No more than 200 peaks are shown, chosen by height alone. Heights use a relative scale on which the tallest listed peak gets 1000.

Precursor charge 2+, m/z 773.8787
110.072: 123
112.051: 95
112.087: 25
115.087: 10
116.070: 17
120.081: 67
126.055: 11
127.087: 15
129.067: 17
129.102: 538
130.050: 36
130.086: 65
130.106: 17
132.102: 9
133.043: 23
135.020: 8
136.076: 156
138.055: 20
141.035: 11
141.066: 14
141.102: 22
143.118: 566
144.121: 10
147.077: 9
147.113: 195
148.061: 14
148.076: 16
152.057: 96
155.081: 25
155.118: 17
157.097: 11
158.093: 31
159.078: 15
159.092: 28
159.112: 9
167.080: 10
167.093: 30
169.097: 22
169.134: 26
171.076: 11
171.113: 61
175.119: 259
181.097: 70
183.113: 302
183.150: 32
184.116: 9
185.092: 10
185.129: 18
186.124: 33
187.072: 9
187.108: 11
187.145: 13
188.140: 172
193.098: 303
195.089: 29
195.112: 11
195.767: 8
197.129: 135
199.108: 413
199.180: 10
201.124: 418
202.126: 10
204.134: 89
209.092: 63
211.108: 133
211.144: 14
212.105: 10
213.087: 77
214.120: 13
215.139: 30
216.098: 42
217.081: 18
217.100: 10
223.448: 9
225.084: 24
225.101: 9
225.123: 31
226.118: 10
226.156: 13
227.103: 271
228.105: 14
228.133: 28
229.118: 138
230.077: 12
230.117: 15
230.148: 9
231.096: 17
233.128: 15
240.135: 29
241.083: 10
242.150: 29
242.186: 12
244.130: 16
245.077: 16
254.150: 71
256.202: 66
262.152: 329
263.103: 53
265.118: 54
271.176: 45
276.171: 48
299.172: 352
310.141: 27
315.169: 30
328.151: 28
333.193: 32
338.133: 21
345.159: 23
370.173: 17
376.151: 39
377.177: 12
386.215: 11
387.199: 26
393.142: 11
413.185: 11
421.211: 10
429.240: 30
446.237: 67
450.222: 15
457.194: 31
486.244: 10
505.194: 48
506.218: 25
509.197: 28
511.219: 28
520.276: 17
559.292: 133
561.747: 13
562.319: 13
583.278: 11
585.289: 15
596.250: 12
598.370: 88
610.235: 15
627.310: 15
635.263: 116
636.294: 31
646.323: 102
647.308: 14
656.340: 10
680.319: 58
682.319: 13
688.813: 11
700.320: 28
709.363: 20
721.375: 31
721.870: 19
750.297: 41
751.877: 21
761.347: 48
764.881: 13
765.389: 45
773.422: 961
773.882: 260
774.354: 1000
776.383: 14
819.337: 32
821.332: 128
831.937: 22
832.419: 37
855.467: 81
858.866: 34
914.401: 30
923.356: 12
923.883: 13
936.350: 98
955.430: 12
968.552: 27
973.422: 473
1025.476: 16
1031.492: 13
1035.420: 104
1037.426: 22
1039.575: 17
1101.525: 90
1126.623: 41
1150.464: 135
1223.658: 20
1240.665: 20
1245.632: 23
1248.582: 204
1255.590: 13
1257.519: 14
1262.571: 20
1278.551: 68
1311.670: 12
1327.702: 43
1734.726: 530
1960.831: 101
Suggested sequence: (+57.02)-IQFKPDDGTTPDR
Posterior probability: 0.85
Elemental formula: C66H103N19O24
Calculated mass: 1545.7423 Da
Error: +0.3 ppm
Intensity explained: 21%
Cleavages seen: 8 of 12
From protein: Far upstream element-binding protein 1 (Fubp1, Q91WJ8)
Residues: 305-317
Species: Mus musculus
Observed mass: 1545.743 Da
Annotation: a1 (143.118) | y9 (973.422) | b2 (299.172) | p++ (773.882) | y1 (175.119) | y11 (1248.582) | y6 (646.323) | y10 (1101.525) | F immonium (120.081) | b3 (446.237) | b1 (171.113) | y12-NH3++ (680.319) | y7 (761.347) | a2 (271.176) | y1-NH3 (158.093) | y3 (387.199) | R-NH3 immonium (112.087) | y3-NH3 (370.173) | p-H2O++ (764.881) | a1 13C (144.121)

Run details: The sample was taken from Mus musculus. Experimental condition: strain: NOD; material: pancreatic islets. Digestion protease: trypsin. Acquisition instrument: timsTOF. Processing: isotope clusters collapsed and converted to charge 1; other peaks left as measured.